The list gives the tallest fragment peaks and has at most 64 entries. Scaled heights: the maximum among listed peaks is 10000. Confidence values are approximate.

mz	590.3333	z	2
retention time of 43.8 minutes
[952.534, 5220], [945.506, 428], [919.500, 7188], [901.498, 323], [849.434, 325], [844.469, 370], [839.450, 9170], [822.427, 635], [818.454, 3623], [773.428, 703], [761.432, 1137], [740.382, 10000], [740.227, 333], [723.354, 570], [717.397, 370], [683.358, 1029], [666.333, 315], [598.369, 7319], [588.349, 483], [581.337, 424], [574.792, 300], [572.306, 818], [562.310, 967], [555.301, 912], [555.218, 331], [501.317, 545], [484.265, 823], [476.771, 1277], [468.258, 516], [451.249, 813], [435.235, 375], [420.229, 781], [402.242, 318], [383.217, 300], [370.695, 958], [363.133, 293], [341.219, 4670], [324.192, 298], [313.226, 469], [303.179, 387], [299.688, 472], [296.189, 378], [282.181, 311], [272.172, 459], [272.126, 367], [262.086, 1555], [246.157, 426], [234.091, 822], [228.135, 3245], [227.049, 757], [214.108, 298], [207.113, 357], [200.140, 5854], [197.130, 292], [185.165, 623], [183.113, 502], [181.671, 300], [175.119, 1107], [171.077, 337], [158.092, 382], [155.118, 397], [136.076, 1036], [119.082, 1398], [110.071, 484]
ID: NLLVGQATHAR
Reliability: confident
Molecular formula: C50H86N18O15
Precursor error: +0.0 ppm
Share of listed intensity explained: 56%
Bonds covered: 9 of 10
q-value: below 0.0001
Source protein: GDSL-like esterase Rv1075c (Rv1075c, O53423)
Location: 27-37
Taxon: Mycobacterium tuberculosis
Neutral mass: 1178.652 Da
Order taken from the database: N1-L2
Peak identities: 175.12 [y1], 246.16 [y2], 383.22 [y3], 484.27 [y4], 555.30 [y5], 683.36 [y6], 740.38 [y7], 370.70 [y7^2+], 839.45 [y8], 420.23 [y8^2+], 952.53 [y9], 476.77 [y9^2+], 228.14 [b2], 341.22 [b3], 158.09 [y1-NH3], 666.33 [y6-NH3], 723.35 [y7-NH3], 822.43 [y8-NH3], 468.26 [y9-NH3^2+], 324.19 [b3-NH3], 200.14 [a2], 313.23 [a3], 110.07 [imm. H]
Looks chimeric with: TC[+57.0215]TGYPVVQR, 2+, precursor 590.79. Ions: 262.09 [b2], 303.18 [y2], 363.13 [b3], 501.32 [y4], 598.37 [y5], 761.43 [y6], 818.45 [y7], 919.50 [y8]

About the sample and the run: The specimen is from Mycobacterium tuberculosis H37Rv. Digestion was done with trypsin. Measurements were performed with Orbitrap Eclipse as the instrument.